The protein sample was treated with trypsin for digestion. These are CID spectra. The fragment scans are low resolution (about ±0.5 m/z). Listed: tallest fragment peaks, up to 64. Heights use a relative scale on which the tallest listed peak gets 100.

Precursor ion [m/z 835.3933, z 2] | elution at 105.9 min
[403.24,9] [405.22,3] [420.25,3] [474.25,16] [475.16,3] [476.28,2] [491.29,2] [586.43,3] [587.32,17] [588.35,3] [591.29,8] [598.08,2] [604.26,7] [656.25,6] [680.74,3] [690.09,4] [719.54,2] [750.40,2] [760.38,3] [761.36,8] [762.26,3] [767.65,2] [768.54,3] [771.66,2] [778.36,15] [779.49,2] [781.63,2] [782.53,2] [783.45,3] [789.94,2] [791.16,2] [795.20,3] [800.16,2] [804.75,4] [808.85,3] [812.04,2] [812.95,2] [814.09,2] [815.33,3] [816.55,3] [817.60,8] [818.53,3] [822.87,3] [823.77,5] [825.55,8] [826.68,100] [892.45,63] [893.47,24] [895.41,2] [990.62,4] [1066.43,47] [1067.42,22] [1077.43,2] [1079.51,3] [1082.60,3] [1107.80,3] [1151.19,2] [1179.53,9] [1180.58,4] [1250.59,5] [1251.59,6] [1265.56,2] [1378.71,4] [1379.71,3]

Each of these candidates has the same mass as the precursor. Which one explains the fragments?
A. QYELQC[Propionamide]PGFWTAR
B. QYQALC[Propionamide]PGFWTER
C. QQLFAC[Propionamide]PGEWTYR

B, QYQALC[Propionamide]PGFWTER. The b and y ions that match come to 5 for A, 16 for B and 4 for C.

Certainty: high
Fragment ions: b3-NH3 403.24, y3 405.22, b3 420.25, b4-NH3 474.25, b4-NH3 13C 475.16, b4 491.29, b5-H2O 586.43, b5-NH3 587.32, b5-NH3 13C 588.35, y4 591.29, b5 604.26, a6 750.40, b6-H2O 760.38, b6-NH3 761.36, b6-NH3 13C 762.26, b6 778.36, b6 13C 779.49, precursor-H2O²⁺ 826.68, y7 892.45, y7 13C 893.47, y8 1066.43, y8 13C 1067.42, b9 1079.51, y9 1179.53, y9 13C 1180.58, y10 1250.59, b10 1265.56, y11 1378.71, y11 13C 1379.71